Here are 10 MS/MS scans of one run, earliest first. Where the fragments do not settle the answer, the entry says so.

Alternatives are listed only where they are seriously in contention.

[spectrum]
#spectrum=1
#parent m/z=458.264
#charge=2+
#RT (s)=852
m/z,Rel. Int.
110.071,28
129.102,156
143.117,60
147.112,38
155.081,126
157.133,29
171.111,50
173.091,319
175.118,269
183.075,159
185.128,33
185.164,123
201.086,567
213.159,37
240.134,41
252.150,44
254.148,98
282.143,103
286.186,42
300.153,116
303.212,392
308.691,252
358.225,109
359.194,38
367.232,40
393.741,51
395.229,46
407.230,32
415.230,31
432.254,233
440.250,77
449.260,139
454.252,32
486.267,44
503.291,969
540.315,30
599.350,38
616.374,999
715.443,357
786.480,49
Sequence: EAVLAEKR 99%
Share of listed intensity explained: 88%
Matched peaks:
  143.117 internal AV-CO
  157.133 internal LA-CO
  171.111 internal AV
  173.091 a_2
  175.118 y_1
  183.075 b_2-H2O
  185.128 internal LA
  185.164 internal VL-CO
  201.086 b_2
  213.159 internal VL
  252.150 y_4++
  282.143 b_3-H2O
  286.186 y_2-NH3
  300.153 b_3
  303.212 y_2
  308.691 y_5++
  358.225 y_6++
  393.741 y_7++
  395.229 b_4-H2O
  415.230 y_3-NH3
  432.254 y_3
  449.260 prec-H2O++
  486.267 y_4-NH3
  503.291 y_4
  599.350 y_5-NH3
  616.374 y_5
  715.443 y_6
  786.480 y_7

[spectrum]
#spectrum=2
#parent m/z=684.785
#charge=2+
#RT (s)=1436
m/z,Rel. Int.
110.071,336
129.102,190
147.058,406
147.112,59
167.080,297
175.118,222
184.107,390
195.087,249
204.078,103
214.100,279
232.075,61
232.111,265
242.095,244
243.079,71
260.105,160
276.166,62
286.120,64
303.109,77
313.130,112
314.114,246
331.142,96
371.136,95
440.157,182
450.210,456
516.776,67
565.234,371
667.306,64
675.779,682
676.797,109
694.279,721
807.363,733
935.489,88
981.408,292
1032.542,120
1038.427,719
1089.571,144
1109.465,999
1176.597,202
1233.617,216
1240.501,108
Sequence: QMAGC[+71.0371]LEDC[+71.0371]TR 90%
Matched peaks:
  175.118 y_1
  204.078 internal GC[+71.0371]-CO
  232.075 internal GC[+71.0371]
  232.111 a_2
  242.095 b_2-H2O
  243.079 b_2-NH3
  260.105 b_2
  276.166 y_2
  303.109 internal AGC[+71.0371]
  313.130 b_3-H2O
  314.114 b_3-NH3
  331.142 b_3
  371.136 b_4-NH3
  450.210 y_3
  565.234 y_4
  675.779 prec-H2O++
  694.279 y_5
  807.363 y_6
  981.408 y_7
  1038.427 y_8
  1109.465 y_9
  1240.501 y_10

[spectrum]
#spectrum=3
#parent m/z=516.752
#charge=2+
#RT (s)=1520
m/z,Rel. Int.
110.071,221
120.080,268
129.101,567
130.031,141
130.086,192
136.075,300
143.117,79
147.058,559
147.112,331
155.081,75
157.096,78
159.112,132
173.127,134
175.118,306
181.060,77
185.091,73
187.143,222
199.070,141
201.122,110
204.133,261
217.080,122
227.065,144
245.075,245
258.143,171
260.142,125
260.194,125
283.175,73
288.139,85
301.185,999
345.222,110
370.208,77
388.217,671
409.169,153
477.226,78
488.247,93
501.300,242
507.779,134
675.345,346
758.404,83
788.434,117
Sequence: EDLC[+71.0371]ISPGK 90%
Matched peaks:
  129.101 y_1-H2O
  130.086 y_1-NH3
  147.112 y_1
  155.081 internal PG
  157.096 internal SP-CO
  173.127 internal IS-CO
  185.091 internal SP
  201.122 internal IS
  204.133 y_2
  217.080 a_2
  227.065 b_2-H2O
  245.075 b_2
  283.175 y_3-H2O
  301.185 y_3
  370.208 y_4-H2O
  388.217 y_4
  501.300 y_5
  675.345 y_6
  788.434 y_7

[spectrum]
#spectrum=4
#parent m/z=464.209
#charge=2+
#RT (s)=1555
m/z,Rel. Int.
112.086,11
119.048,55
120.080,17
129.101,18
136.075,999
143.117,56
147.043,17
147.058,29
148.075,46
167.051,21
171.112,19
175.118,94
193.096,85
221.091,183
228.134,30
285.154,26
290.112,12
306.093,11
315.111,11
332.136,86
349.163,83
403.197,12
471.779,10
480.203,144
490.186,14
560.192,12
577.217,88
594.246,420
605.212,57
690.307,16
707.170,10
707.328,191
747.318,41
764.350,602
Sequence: YGLNMC[+71.0371]R 90%
Matched peaks:
  112.086 Imm-R-NH3
  136.075 Imm-Y
  143.117 internal GL-CO
  171.112 internal GL
  175.118 y_1
  193.096 a_2
  221.091 b_2
  228.134 internal LN
  285.154 internal GLN
  306.093 internal MC[+71.0371]
  332.136 y_2-NH3
  349.163 y_2
  480.203 y_3
  577.217 y_4-NH3
  594.246 y_4
  690.307 y_5-NH3
  707.328 y_5
  747.318 y_6-NH3
  764.350 y_6

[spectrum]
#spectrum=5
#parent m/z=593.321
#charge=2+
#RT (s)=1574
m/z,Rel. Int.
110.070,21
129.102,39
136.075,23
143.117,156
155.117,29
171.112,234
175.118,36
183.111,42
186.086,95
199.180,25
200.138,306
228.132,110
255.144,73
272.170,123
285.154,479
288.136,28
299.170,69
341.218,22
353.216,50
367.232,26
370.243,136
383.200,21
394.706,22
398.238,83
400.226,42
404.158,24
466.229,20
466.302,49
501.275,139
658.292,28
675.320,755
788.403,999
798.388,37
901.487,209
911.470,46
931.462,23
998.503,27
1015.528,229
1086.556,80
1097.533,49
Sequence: VANIIC[+71.0371]TQPR 90%
Matched peaks:
  143.117 a_2
  171.112 b_2
  175.118 y_1
  186.086 internal AN
  200.138 internal NI-CO
  228.132 internal NI
  255.144 y_2-NH3
  272.170 y_2
  285.154 b_3
  288.136 internal IC[+71.0371]
  299.170 internal ANI
  341.218 internal NII
  370.243 a_4
  383.200 y_3-NH3
  394.706 y_6++
  398.238 b_4
  400.226 y_3
  404.158 internal C[+71.0371]TQ
  501.275 y_4
  658.292 y_5-NH3
  675.320 y_5
  788.403 y_6
  901.487 y_7
  998.503 y_8-NH3
  1015.528 y_8
  1086.556 y_9

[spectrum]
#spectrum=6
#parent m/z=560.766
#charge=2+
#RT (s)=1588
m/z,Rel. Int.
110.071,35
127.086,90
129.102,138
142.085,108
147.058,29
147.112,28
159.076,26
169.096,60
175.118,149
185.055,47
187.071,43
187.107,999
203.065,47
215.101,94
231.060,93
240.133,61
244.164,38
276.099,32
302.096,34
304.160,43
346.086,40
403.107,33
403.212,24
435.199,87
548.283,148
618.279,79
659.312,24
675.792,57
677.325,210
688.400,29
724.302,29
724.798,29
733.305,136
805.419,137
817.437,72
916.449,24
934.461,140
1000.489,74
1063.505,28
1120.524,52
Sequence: C[+71.0371]EEESLLAR 75%; else EGEMKEIER 5%
The fragments do not clearly separate these candidates.
Matched peaks, taking the likeliest candidate:
  147.058 a_1
  175.118 y_1
  276.099 a_2
  688.400 y_6
  817.437 y_7
Probable co-eluting peptide: DVDDDGEEKELMER, charge 3, m/z 560.57; its peaks: b_2 215.101, y_2 304.160, y_3 435.199, y_4 548.283, y_5 677.325, y_6 805.419, y_7 934.461, y_8 1063.505, y_9 1120.524

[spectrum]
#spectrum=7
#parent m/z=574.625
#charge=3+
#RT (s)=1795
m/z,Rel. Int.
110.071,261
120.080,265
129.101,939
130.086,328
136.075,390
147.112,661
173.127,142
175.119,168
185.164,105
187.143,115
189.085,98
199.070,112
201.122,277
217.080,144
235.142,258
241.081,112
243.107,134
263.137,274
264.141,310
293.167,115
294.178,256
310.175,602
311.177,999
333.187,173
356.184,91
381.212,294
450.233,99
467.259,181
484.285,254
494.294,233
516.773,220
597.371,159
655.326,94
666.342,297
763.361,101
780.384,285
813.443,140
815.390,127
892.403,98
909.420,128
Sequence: KINQLSEENGDLSFK 99%
Share of listed intensity explained: 46%
Matched peaks:
  120.080 Imm-F
  129.101 y_1-H2O
  130.086 y_1-NH3
  147.112 y_1
  294.178 y_2
  381.212 y_3
  467.259 b_4-NH3
  484.285 b_4
  494.294 y_4
  597.371 b_5
  666.342 y_6
  763.361 y_7-NH3
  780.384 y_7
  813.443 b_7
  892.403 y_8-NH3
  909.420 y_8

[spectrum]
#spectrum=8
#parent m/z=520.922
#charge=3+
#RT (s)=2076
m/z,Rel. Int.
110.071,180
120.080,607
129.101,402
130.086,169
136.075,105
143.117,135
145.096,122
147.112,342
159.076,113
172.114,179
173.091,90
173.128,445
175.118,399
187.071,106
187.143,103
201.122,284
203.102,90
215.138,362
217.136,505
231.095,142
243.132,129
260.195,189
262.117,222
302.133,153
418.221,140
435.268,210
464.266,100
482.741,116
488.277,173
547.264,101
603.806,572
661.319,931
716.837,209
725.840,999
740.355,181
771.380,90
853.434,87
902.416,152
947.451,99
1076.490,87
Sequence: MLTEAIMHDC[+71.0371]VVK 90%
Matched peaks:
  110.071 Imm-H
  129.101 y_1-H2O
  130.086 y_1-NH3
  147.112 y_1
  173.128 y_3++
  217.136 a_2
  771.380 y_6
  902.416 y_7

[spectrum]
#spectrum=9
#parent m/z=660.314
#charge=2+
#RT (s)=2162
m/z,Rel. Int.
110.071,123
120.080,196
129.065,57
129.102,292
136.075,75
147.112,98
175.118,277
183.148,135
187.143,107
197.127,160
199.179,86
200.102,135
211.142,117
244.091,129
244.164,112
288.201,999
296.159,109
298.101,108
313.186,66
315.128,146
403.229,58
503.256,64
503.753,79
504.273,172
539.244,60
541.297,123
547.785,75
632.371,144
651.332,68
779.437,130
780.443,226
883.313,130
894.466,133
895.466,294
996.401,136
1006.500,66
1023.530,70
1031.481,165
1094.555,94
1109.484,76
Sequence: IPIIC[+71.0371]MC[+71.0371]NDR 90%
Matched peaks:
  175.118 y_1
  183.148 a_2
  211.142 b_2
  883.313 y_6
  996.401 y_7
  1109.484 y_8

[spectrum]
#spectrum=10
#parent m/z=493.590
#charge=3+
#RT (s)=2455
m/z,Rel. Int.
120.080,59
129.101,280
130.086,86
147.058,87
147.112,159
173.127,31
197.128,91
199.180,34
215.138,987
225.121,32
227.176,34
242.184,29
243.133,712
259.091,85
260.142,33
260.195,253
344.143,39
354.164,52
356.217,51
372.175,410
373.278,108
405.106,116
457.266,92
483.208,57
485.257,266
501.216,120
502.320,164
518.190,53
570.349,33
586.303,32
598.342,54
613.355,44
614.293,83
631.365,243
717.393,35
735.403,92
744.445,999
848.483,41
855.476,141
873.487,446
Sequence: IC[+71.0371]DDLISKMEKI 90%
Matched peaks:
  260.142 a_2
  260.195 y_2
  518.190 b_4
  717.393 y_6-H2O
  735.403 y_6
  848.483 y_7

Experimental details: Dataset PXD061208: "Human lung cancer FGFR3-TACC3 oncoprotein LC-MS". The origin of the sample is Homo sapiens. The protease used was trypsin. The mass spectrometer used was Orbitrap Exploris 480, with HCD as the fragmentation method.